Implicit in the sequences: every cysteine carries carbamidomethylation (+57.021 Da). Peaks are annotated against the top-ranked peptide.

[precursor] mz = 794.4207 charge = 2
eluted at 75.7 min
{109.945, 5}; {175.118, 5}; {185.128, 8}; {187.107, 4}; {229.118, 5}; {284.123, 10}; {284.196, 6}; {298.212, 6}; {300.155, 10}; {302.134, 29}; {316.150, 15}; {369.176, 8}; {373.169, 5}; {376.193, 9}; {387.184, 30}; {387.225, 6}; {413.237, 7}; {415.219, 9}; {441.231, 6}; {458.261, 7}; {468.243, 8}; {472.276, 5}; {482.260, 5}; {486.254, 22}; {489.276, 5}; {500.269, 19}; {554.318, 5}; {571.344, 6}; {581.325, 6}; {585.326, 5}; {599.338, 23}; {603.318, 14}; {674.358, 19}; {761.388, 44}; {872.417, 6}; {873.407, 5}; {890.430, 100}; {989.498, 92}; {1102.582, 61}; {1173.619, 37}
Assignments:
- 175.118: y1+
- 185.128: int(LA)
- 187.107: b2+
- 229.118: int(DL)
- 284.123: b3-H2O+
- 284.196: int(ALV)
- 298.212: int(LAL)
- 300.155: int(DLA)
- 302.134: b3+
- 316.150: int(SDL)
- 376.193: y3+
- 387.184: int(SDLA)
- 387.225: a4+
- 413.237: int(DLAL)
- 415.219: b4+
- 458.261: a5+
- 468.243: b5-H2O+
- 486.254: b5+
- 489.276: y4+
- 571.344: a6+
- 581.325: b6-H2O+
- 599.338: b6+
- 603.318: y5+
- 674.358: y6+
- 761.388: y7+
- 872.417: y8-H2O+
- 873.407: y8-NH3+
- 890.430: y8+
- 989.498: y9+
- 1102.582: y10+
- 1173.619: y11+
Candidate: VSDLALVESANINSR (confidence 99%)
Mods: none | Calculated mass: 1586.8264 Da | Error: +0.3 ppm | Neutral mass: 1586.827 Da

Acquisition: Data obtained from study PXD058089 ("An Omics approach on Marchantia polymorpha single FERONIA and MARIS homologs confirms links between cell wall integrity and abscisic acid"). The sample was prepared from Marchantia polymorpha. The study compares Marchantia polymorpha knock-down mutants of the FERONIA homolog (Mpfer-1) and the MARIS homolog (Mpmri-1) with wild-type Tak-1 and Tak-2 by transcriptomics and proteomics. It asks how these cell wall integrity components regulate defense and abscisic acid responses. Cleavage enzyme: trypsin. Run on Q Exactive Plus, fragmented with HCD.